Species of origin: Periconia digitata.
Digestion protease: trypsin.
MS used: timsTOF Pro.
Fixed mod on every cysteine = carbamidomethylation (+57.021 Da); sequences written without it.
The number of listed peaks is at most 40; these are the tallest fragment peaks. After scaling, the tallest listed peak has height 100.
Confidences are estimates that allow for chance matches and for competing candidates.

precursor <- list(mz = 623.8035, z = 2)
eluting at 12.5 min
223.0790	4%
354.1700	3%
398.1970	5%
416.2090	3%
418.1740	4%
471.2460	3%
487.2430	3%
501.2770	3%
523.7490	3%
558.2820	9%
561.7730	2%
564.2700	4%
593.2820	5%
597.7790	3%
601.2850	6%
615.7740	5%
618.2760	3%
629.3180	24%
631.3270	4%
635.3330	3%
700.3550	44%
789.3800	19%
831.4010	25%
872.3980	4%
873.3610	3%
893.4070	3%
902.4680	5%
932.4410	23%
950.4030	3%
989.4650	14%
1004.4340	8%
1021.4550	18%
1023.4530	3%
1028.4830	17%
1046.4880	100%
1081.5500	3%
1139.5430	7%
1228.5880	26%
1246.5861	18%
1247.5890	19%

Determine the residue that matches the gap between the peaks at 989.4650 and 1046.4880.
Taking the difference yields 57.0230, in agreement with glycine (G), residue mass 57.0215.

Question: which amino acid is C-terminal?
K = lysine.

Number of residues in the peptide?
Residues: 14.

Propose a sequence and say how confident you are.
TVGGTMAAADAGPK
Match confidence: high

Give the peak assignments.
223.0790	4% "unknown"
354.1700	3% "unknown"
398.1970	5% "b5-H2O"
416.2090	3% "b5"
418.1740	4% "unknown"
471.2460	3% "unknown"
487.2430	3% "y5"
501.2770	3% "unknown"
523.7490	3% "y12 2+"
558.2820	9% "y6"
561.7730	2% "unknown"
564.2700	4% "y13-H2O 2+"
593.2820	5% "unknown"
597.7790	3% "unknown"
601.2850	6% "unknown"
615.7740	5% "unknown"
618.2760	3% "b7"
629.3180	24% "y7"
631.3270	4% "unknown"
635.3330	3% "unknown"
700.3550	44% "y8"
789.3800	19% "unknown"
831.4010	25% "y9"
872.3980	4% "unknown"
873.3610	3% "unknown"
893.4070	3% "unknown"
902.4680	5% "unknown"
932.4410	23% "y10"
950.4030	3% "unknown"
989.4650	14% "y11"
1004.4340	8% "unknown"
1021.4550	18% "unknown"
1023.4530	3% "unknown"
1028.4830	17% "y12-H2O"
1046.4880	100% "y12"
1081.5500	3% "unknown"
1139.5430	7% "unknown"
1228.5880	26% "unknown"
1246.5861	18% "unknown"
1247.5890	19% "unknown"